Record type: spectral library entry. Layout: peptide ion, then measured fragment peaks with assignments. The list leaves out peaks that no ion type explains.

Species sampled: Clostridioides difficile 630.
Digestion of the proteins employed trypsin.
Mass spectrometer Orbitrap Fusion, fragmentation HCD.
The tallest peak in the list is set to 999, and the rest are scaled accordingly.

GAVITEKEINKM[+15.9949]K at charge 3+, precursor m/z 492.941
228.134		734 [b3]
294.149		518 [y2]
536.808		641 [y9-CH4SO 2+]
559.800		460 [y9-H2O 2+]
568.805		831 [y9 2+]
569.307		887 [y9 2+ M+1]
593.347		999 [y10-CH4SO 2+]
625.349		463 [y10 2+]
649.369		388 [y5]
714.413		422 [y6-CH4SO]
778.419		493 [y6]
906.516		379 [y7]
Estimated confidence: 99%